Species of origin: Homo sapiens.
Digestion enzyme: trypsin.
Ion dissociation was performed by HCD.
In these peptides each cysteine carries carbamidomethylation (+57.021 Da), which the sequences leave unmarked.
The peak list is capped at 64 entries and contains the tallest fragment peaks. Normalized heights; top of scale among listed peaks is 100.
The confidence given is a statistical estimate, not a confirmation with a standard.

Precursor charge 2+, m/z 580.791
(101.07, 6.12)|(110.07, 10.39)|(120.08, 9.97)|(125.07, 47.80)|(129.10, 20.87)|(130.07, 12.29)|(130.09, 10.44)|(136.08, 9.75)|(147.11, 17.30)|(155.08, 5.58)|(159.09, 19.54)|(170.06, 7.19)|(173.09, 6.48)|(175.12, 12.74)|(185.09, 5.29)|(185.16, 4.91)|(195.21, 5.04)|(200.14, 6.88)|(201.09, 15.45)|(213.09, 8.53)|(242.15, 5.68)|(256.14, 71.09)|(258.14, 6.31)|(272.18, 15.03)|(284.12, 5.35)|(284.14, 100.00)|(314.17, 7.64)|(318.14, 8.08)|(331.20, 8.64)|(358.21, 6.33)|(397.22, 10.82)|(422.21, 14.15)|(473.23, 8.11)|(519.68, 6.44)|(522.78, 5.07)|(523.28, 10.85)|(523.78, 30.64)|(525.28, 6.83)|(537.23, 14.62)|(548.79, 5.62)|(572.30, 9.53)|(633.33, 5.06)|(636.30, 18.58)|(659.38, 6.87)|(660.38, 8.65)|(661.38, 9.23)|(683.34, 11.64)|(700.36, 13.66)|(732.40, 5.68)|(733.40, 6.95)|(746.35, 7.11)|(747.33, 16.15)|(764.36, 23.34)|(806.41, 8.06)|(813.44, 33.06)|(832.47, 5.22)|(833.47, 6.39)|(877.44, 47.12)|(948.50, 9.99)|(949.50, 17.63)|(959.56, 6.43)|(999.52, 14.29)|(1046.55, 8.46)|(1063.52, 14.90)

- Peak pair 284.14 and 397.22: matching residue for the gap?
  Observed 113.08, residue mass 113.08, matched to leucine or isoleucine (L/I).

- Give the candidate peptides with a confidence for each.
  PWIQVDM(ox)QK
Est. probability: 99%

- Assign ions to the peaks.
  * 101.07 = imm Q
* 129.10 = y1-H2O
* 130.09 = y1-NH3
* 147.11 = y1
* 159.09 = imm W
* 242.15 = internal-IQ
* 256.14 = a2
* 258.14 = y2-NH3
* 284.14 = b2
* 358.21 = y3-CH4SO
* 397.22 = b3
* 422.21 = y3
* 473.23 = y4-CH4SO
* 525.28 = b4
* 537.23 = y4
* 548.79 = prec-CH4SO²⁺
* 572.30 = y5-CH4SO
* 636.30 = y5
* 700.36 = y6-CH4SO
* 746.35 = y6-H2O
* 747.33 = y6-NH3
* 764.36 = y6
* 813.44 = y7-CH4SO
* 877.44 = y7
* 999.52 = y8-CH4SO
* 1063.52 = y8

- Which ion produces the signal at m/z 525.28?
  The peak at m/z 525.28 comes from b4, that is, the first 4 residues (PWIQ), charge 1+.

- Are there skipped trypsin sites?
  Missed sites: 0.